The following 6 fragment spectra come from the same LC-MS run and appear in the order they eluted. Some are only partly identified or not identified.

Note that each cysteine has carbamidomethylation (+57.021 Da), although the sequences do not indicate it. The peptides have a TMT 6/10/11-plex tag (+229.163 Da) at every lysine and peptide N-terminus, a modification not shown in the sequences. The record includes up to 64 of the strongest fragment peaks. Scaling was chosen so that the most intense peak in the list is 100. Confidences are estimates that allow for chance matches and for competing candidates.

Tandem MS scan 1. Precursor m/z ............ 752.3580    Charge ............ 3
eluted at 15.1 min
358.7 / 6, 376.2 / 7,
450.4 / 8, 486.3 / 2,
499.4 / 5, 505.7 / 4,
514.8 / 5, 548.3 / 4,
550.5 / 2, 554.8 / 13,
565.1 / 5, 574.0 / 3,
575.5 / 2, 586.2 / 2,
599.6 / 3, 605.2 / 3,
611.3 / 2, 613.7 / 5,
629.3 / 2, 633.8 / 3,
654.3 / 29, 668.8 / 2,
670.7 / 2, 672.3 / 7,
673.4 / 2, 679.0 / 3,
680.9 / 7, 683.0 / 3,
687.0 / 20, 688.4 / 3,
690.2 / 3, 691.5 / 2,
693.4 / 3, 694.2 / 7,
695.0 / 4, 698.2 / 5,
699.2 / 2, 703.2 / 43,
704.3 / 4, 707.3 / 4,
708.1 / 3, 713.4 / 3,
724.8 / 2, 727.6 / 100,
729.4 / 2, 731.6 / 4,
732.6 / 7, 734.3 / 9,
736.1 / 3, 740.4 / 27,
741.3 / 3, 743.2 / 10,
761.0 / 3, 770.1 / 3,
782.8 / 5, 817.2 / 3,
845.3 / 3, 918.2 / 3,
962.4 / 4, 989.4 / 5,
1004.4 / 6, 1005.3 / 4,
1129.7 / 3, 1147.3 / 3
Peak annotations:
376.2	y1
548.3	y3
554.8	y9 2+
633.8	y11 2+
989.4	b9
Putative IDs:
- AEGDSAGTAGTPGGT[Phospho]PAGDK (75%)
- AEGDSAGTAGT[Phospho]PGGTPAGDK (10%)
Localization is not certain.

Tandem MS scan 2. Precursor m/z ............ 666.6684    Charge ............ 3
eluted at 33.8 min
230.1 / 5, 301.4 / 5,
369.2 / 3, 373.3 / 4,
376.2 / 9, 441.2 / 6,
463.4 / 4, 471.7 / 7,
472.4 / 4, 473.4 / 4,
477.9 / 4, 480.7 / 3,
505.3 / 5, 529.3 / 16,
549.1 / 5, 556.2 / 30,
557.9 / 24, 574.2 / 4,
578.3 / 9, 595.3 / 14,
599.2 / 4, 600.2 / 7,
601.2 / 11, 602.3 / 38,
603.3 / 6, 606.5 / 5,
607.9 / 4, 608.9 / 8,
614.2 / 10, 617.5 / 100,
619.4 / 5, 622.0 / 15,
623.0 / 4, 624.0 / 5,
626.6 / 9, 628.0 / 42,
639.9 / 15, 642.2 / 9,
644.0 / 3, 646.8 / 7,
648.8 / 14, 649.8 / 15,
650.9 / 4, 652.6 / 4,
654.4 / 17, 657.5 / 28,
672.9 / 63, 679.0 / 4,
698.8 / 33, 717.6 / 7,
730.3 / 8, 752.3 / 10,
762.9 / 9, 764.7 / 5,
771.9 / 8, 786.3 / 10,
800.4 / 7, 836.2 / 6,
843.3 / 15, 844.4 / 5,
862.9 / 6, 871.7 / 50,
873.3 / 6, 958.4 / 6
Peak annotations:
376.2	y1
441.2	b3-H3PO4
471.7	b7-H3PO4 2+
505.3	y2
529.3	b8-H3PO4 2+
556.2	b4-H3PO4
557.9	y8 2+ or b9-H3PO4 2+
578.3	b8 2+
602.3	y3
603.3	y3 M+1
614.2	b10-H3PO4 2+
649.8	b11-H3PO4 2+
654.4	b10-H2O 2+ or b4
672.9	y10 2+
698.8	b11 2+
730.3	y11 2+
762.9	b13-H3PO4 2+
786.3	y5 or b6-H3PO4
800.4	y13-H3PO4 2+
843.3	y6
844.4	y6 M+1
958.4	y7
Putative IDs:
- AAS[Phospho]DTERDGLAPEK (90%)
- AASDT[Phospho]ERDGLAPEK (5%)
Localization is not certain.

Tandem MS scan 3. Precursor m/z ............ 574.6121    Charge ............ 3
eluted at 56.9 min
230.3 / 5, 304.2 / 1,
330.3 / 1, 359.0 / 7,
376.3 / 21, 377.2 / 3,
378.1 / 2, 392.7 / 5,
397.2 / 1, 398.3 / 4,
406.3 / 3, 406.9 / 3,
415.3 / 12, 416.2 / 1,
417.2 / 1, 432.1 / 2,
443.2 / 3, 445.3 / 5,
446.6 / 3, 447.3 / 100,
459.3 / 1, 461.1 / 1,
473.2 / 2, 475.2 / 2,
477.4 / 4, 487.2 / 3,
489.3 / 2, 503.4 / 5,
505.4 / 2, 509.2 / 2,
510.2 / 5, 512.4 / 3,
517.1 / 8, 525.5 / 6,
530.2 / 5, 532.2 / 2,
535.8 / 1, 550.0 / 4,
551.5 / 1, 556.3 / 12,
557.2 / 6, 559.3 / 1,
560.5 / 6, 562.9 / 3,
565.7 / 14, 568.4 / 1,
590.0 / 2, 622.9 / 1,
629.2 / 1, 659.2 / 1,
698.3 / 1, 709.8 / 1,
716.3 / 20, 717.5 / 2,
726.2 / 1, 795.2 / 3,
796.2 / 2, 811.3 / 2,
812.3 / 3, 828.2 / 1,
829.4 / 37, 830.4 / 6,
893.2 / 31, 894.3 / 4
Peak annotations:
415.3	b6 2+
447.3	y7 2+
517.1	a3
716.3	b5
717.5	b5 M+1
829.4	b6
830.4	b6 M+1
893.2	y7
894.3	y7 M+1
Putative IDs:
- SDLNGLPS[Phospho]PVEER (99%)

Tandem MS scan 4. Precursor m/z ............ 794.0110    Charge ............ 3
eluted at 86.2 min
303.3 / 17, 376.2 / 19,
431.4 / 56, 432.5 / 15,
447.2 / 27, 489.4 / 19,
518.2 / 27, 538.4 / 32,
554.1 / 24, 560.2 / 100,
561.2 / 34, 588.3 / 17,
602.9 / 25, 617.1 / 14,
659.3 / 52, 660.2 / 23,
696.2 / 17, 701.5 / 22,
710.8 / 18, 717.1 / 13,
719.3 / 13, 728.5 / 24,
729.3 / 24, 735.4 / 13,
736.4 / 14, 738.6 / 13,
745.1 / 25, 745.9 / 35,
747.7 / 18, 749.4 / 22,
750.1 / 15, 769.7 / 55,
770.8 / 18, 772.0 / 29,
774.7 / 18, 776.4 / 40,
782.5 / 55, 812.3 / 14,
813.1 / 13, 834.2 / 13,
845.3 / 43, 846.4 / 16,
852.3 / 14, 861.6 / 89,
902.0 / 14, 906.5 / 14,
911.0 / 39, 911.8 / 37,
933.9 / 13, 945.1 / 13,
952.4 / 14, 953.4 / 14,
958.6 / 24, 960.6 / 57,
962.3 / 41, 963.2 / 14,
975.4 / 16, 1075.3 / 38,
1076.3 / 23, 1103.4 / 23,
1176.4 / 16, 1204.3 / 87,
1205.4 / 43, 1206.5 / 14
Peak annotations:
303.3	y2
431.4	y3
432.5	y3 M+1
560.2	y4
561.2	y4 M+1
588.3	b4-H3PO4
659.3	y5
660.2	y5 M+1
710.8	b10 2+
717.1	b5-H3PO4
719.3	b11-H3PO4 2+
747.7	b12-H3PO4 2+
812.3	b13-H3PO4 2+
845.3	y7
846.4	y7 M+1
852.3	b13-H2O 2+
861.6	b13 2+
902.0	b14-H2O 2+
911.0	b14 2+
960.6	y8
962.3	b6
963.2	b6 M+1
975.4	b15 2+
1075.3	b7
1076.3	b7 M+1
1103.4	b17 2+
1176.4	y10
1204.3	b8
1205.4	b8 M+1
Putative IDs:
- ASMS[Phospho]EFLESEDGEVEQQR (60%)
- AS[Phospho]MSEFLESEDGEVEQQR (40%)
Localization is not certain.

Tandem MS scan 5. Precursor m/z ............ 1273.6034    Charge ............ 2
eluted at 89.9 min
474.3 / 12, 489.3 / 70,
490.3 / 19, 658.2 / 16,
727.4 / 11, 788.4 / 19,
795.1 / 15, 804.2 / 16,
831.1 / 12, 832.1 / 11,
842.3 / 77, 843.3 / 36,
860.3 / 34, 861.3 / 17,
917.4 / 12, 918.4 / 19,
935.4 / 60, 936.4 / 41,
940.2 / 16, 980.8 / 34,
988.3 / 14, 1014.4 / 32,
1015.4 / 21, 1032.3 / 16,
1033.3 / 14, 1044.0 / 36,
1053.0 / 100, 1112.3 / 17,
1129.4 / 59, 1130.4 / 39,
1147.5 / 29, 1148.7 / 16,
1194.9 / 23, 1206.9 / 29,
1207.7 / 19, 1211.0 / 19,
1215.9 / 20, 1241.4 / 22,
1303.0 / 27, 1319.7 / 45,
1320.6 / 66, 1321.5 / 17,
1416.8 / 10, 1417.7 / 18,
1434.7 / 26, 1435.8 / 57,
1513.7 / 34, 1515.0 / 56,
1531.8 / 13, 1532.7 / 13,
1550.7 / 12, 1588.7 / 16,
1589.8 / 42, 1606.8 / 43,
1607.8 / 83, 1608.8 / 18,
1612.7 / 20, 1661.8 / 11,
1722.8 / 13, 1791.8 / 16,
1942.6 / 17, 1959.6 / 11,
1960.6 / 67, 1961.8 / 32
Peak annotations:
474.3	b2
489.3	y2
490.3	y2 M+1
658.2	b4
727.4	b5-H3PO4
788.4	y5
795.1	y12-H2O 2+
804.2	y12 2+
831.1	b13-H3PO4 2+
842.3	b6-H3PO4
843.3	b6-H3PO4 M+1
917.4	y6-H2O
918.4	y6-NH3
935.4	y6
936.4	y6 M+1
940.2	b6
980.8	b16-H3PO4 2+
1014.4	b8-H3PO4
1015.4	b8-H3PO4 M+1
1112.3	b8
1129.4	b9-H3PO4
1130.4	b9-H3PO4 M+1
1206.9	y8
1207.7	y8 M+1
1319.7	y9
1416.8	y10-H2O
1417.7	y10-NH3
1434.7	y10
1513.7	b12-H3PO4
1531.8	y11-H2O
1532.7	y11-H2O M+1
1588.7	y12-H2O
1606.8	y12
1942.6	b15
Putative IDs:
- DEALS[Phospho]DGDDLRDFPSDLK (99%)

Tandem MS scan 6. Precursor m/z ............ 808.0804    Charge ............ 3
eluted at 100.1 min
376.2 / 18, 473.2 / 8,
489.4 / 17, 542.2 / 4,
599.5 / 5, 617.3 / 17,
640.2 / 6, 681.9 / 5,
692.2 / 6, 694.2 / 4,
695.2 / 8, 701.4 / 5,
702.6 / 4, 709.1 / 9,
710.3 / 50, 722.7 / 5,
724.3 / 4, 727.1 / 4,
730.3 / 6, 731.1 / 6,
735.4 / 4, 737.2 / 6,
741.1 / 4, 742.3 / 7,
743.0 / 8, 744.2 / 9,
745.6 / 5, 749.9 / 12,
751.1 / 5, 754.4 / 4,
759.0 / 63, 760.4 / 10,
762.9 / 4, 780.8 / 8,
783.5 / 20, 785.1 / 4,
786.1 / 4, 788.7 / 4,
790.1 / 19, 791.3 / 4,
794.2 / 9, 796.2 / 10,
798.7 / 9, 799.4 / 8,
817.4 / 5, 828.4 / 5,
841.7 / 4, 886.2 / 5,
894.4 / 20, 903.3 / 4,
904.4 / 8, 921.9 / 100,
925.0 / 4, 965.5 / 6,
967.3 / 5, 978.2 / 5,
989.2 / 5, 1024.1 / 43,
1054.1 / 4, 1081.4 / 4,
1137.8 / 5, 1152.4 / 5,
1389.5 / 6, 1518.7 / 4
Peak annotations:
376.2	y1
489.4	y2
617.3	y3
681.9	b10 2+
710.3	b11 2+
754.4	b13-H3PO4 2+
794.2	y12 2+ or b13-H2O 2+
817.4	y5
894.4	b15-H2O 2+
904.4	y6
965.5	b7
1024.1	b17 2+
1518.7	b12
Putative IDs:
- SST[Phospho]PPGESYFGVSSLQLK (40%)
- SSTPPGES[Phospho]YFGVSSLQLK (25%)
- SS[Phospho]TPPGESYFGVSSLQLK (15%)
Localization is not certain.

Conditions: Source organism: Homo sapiens. Sample conditions: strain: HEK293T; material: cells; extract: phosphopeptide enrichment (Fe-NTA); fraction: 2. For digestion, trypsin was used. Spectra were acquired by CID fragmentation; the instrument was Orbitrap Fusion Lumos. MS2 resolution: low (0.5 m/z tolerance).